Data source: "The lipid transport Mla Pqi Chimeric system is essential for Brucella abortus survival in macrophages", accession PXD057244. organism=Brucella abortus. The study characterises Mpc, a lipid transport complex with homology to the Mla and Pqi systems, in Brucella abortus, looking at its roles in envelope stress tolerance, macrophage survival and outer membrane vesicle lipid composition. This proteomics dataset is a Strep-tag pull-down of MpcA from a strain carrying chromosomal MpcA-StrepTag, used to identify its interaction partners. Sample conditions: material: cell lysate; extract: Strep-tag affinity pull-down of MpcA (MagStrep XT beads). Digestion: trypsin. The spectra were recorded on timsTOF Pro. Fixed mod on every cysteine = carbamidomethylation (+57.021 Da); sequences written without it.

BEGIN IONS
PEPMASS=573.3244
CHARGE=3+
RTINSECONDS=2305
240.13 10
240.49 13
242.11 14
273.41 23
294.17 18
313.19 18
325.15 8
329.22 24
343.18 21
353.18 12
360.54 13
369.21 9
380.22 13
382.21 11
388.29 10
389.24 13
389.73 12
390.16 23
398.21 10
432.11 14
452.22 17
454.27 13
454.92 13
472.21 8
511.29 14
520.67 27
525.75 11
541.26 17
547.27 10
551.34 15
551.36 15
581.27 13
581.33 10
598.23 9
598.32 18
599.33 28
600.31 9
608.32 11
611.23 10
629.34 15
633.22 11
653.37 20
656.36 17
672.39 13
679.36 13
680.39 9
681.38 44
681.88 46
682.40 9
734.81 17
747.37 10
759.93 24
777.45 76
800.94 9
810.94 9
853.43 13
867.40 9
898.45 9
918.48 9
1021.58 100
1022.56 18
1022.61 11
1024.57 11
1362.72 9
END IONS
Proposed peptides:
- VTGVPSGVPFPEYLKK	0.99
Modifications: none; Elemental formula: C82H128N18O22; Calculated mass: 1716.9451 Da; Intensity explained: 38%; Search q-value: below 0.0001; Protein: Iron compound ABC transporter, periplasmic iron (BruAb2_0553, Q578G4); Residues: 72-87; Organism: Brucella abortus; Observed mass: 1716.951 Da
Peak assignments: 240.13 = b(3)-H2O; 242.11 = internal PSG; 380.22 = y(6)-H2O²⁺; 388.29 = y(3); 389.24 = y(6)²⁺; 454.27 = b(5); 511.29 = y(8)²⁺; 551.36 = y(4); 598.32 = b(7); 680.39 = y(5); 681.38 = y(12)²⁺; 681.88 = y(12)²⁺ M+1; 747.37 = internal PFPEYL; 777.45 = y(6); 800.94 = y(15)-H2O²⁺; 1021.58 = y(8)